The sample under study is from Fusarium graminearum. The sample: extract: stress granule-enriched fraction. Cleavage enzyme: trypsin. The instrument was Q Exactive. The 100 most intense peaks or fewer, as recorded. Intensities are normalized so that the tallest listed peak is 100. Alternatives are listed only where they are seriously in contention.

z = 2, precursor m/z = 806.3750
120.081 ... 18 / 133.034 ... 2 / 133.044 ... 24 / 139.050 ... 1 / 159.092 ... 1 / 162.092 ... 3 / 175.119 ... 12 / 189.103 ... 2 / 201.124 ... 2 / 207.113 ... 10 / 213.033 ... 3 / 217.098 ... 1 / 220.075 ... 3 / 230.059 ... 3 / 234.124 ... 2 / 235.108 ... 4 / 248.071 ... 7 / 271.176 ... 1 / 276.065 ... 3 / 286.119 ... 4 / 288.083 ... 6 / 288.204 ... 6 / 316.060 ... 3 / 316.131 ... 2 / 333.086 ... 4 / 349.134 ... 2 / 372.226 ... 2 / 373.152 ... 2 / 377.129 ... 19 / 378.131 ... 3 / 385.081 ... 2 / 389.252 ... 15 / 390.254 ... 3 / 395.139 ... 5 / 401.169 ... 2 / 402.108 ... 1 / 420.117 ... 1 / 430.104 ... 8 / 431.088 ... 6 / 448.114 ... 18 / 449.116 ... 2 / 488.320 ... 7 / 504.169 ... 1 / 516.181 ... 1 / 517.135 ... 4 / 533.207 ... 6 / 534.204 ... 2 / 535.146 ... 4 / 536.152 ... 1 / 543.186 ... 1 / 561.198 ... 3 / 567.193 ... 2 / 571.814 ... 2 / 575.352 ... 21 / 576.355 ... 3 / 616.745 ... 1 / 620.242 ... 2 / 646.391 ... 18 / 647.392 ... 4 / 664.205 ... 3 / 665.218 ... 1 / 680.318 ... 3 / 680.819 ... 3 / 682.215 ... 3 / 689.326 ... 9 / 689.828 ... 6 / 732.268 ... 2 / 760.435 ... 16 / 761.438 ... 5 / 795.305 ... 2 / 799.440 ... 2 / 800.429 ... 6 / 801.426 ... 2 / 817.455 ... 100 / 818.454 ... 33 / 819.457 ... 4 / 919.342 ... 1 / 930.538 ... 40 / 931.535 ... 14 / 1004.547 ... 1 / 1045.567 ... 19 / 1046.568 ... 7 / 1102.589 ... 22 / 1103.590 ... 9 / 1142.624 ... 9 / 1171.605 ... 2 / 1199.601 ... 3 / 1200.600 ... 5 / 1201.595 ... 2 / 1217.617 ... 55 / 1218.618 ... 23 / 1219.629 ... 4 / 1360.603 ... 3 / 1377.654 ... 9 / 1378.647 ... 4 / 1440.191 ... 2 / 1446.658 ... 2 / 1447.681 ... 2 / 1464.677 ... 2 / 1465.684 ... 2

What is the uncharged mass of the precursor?
1610.735 Da. Working: subtract the proton mass 1.00728 from the m/z, then multiply by 2.

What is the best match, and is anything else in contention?
FSC(cam)N(deam)GDIGNASVTLR, probability 99%

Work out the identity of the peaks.
175.12 -> y1+, 288.20 -> y2+, 389.25 -> y3+, 488.32 -> y4+, 575.35 -> y5+, 646.39 -> y6+, 760.44 -> y7+, 817.46 -> y8+, 930.54 -> y9+, 1045.57 -> y10+, 1102.59 -> y11+, 1217.62 -> y12+, 1377.65 -> y13+, 689.33 -> y13++, 1464.68 -> y14+, 235.11 -> b2+, 395.14 -> b3+, 567.19 -> b5+, 682.22 -> b6+, 795.31 -> b7+, 271.18 -> y2-NH3+, 372.23 -> y3-NH3+, 799.44 -> y8-H2O+, 800.43 -> y8-NH3+, 1199.60 -> y12-H2O+, 680.32 -> y13-H2O++, 1446.66 -> y14-H2O+, 217.10 -> b2-H2O+, 377.13 -> b3-H2O+, 664.21 -> b6-H2O+, 207.11 -> a2+, 201.12 -> internal VT, 220.08 -> internal SC(cam)-CO, 230.06 -> internal SC(cam)-H2O, 248.07 -> internal SC(cam), 276.07 -> internal C(cam)N(deam), 288.08 -> internal N(deam)GD, 333.09 -> internal C(cam)N(deam)G, 401.17 -> internal N(deam)GDI, 420.12 -> internal SC(cam)N(deam)G, 448.11 -> internal C(cam)N(deam)GD, 120.08 -> imm F, 133.04 -> imm C(cam), 378.13 -> b3-H2O+ isotope, 390.25 -> y3+ isotope, 449.12 -> internal C(cam)N(deam)GD isotope, 576.36 -> y5+ isotope, 647.39 -> y6+ isotope, 680.82 -> y13-H2O++ isotope, 689.83 -> y13++ isotope, 761.44 -> y7+ isotope, 801.43 -> y8-NH3+ isotope, 818.45 -> y8+ isotope, 819.46 -> y8+ 2nd isotope, 931.54 -> y9+ isotope, 1046.57 -> y10+ isotope, 1103.59 -> y11+ isotope, 1218.62 -> y12+ isotope, 1219.63 -> y12+ 2nd isotope, 1378.65 -> y13+ isotope, 1465.68 -> y14+ isotope

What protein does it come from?
DNA sliding clamp PCNA (FUG_LOCUS257833, A0A4E9DPA1, Gibberella zeae), residues 797 to 811.

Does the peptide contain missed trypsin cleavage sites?
It has none.